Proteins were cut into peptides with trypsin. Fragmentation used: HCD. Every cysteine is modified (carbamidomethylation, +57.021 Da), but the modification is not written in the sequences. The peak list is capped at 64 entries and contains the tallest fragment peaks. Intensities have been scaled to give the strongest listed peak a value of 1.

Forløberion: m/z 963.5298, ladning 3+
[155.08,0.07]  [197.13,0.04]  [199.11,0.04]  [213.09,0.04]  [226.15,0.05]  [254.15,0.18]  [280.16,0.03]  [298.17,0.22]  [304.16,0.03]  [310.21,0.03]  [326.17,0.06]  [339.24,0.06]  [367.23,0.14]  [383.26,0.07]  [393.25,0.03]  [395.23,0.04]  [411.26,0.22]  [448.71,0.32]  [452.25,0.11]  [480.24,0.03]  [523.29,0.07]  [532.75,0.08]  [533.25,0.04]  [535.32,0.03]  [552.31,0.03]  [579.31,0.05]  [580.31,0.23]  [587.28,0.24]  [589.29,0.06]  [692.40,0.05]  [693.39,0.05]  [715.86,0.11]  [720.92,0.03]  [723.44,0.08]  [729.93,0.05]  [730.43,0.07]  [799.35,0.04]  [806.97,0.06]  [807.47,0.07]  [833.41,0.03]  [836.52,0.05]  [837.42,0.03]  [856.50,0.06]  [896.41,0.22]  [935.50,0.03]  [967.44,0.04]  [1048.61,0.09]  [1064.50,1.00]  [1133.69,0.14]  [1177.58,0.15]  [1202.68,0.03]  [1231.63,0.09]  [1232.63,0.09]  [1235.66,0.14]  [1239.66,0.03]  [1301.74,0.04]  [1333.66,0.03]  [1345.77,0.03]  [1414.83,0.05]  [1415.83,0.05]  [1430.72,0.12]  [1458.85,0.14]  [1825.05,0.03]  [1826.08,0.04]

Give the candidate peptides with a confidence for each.
#1 TPVIPVKTPTVPDLPGVLPAPPDGPEER (very strong)

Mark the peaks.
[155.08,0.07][internal-PG]  [197.13,0.04][internal-PV]  [199.11,0.04][b2]  [213.09,0.04][internal-PD]  [226.15,0.05][n/a]  [254.15,0.18][internal-PGV]  [280.16,0.03][b3-H2O]  [298.17,0.22][b3]  [304.16,0.03][y2]  [310.21,0.03][internal-PVI]  [326.17,0.06][internal-PDL]  [339.24,0.06][n/a]  [367.23,0.14][internal-LPGV]  [383.26,0.07][a4]  [393.25,0.03][b4-H2O]  [395.23,0.04][internal-PTVP]  [411.26,0.22][b4]  [448.71,0.32][y8^2]  [452.25,0.11][n/a]  [480.24,0.03][internal-PDLPG]  [523.29,0.07][n/a]  [532.75,0.08][y10^2]  [533.25,0.04][n/a]  [535.32,0.03][internal-PGVLPA]  [552.31,0.03][n/a]  [579.31,0.05][internal-PDLPGV]  [580.31,0.23][n/a]  [587.28,0.24][y5]  [589.29,0.06][y11^2]  [692.40,0.05][n/a]  [693.39,0.05][n/a]  [715.86,0.11][y14^2]  [720.92,0.03][b14-H2O^2]  [723.44,0.08][n/a]  [729.93,0.05][b14^2]  [730.43,0.07][b14^2 iso1]  [799.35,0.04][y7]  [806.97,0.06][b16^2]  [807.47,0.07][b16^2 iso1]  [833.41,0.03][n/a]  [836.52,0.05][b8]  [837.42,0.03][n/a]  [856.50,0.06][b17^2]  [896.41,0.22][y8]  [935.50,0.03][n/a]  [967.44,0.04][y9]  [1048.61,0.09][n/a]  [1064.50,1.00][y10]  [1133.69,0.14][b11]  [1177.58,0.15][y11]  [1202.68,0.03][n/a]  [1231.63,0.09][n/a]  [1232.63,0.09][n/a]  [1235.66,0.14][n/a]  [1239.66,0.03][y24^2]  [1301.74,0.04][n/a]  [1333.66,0.03][y13]  [1345.77,0.03][b13]  [1414.83,0.05][n/a]  [1415.83,0.05][n/a]  [1430.72,0.12][y14]  [1458.85,0.14][b14]  [1825.05,0.03][n/a]  [1826.08,0.04][n/a]

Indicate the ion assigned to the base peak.
m/z 1064.50 corresponds to y10, i.e. the last 10 residues (PAPPDGPEER), charge 1+.

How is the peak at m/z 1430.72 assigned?
m/z 1430.72: y14, the last 14 residues (PGVLPAPPDGPEER), charge 1+.

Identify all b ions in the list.
b2, b3, b4, b8, b11, b13, b14, b16 and b17.